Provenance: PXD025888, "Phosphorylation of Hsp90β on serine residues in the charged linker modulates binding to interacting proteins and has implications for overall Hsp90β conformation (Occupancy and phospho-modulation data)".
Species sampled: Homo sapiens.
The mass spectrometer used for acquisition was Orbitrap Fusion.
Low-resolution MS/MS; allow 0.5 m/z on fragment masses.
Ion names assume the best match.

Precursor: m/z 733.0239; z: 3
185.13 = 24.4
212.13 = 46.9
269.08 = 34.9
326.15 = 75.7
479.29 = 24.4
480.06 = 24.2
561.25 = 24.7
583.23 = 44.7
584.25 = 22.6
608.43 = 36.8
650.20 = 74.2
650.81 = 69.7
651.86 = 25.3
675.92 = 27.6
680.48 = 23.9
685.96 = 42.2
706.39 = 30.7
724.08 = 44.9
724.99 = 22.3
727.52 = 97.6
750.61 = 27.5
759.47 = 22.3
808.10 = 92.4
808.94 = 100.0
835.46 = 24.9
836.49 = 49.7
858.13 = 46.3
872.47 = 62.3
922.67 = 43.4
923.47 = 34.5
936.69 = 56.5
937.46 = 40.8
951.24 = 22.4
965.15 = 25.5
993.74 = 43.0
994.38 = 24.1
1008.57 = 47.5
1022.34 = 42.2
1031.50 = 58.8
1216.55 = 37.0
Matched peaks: 212.13 = y2, 269.08 = y3, 326.15 = y4, 583.23 = y7, 650.20 = b10²⁺, 685.96 = b11²⁺, 750.61 = b12²⁺, 808.10 = b13²⁺, 836.49 = b14²⁺, 936.69 = b16²⁺, 965.15 = b17²⁺, 993.74 = b18²⁺, 1022.34 = b19²⁺, 584.25 = y7+i
Leading candidate: R(+10)LQQQQR(+10)PEDAEDGAEGGGK(+8)
Conf.: very strong
Chemical formula: C68[13C]18H141N21[15N]10O35; Calculated mass: 2196.0514 Da; Mass error: -0.7 ppm; Explained intensity: 39%; Cleavages seen: 9 of 19; Measured neutral mass: 2196.050 Da; Order not shown by the fragments: R1-D10, A15-E16